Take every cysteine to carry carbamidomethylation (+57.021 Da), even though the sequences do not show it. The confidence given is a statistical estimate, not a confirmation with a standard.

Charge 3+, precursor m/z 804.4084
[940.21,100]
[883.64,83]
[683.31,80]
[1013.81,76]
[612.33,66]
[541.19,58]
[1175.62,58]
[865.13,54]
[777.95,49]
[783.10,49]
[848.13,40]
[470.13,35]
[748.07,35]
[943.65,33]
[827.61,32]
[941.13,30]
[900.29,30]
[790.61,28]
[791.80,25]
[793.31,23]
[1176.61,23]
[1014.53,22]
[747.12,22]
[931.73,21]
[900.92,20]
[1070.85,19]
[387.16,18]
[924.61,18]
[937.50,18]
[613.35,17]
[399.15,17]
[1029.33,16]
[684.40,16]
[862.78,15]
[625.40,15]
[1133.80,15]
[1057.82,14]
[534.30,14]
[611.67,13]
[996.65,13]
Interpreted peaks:
1175.62	y13+
399.15	b5+
470.13	b6+
541.19	b7+
612.33	b8+
683.31	b9+
940.21	b23++
931.73	b23-H2O++
613.35	b8+ isotope
684.40	b9+ isotope
1176.61	y13+ isotope
Sequence: (+43.01)-AAAAAAAAAPAAAATAPTTAATTAATAAQ
Confidence: 0.40
Competing matches: something else (prob. 0.60)
Observed mass: 2410.203 Da

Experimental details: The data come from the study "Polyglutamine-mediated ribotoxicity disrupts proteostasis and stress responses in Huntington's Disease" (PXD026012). The study covers Homo sapiens and Mus musculus. Digest: trypsin. The fragment scans are low resolution (about ±0.5 m/z).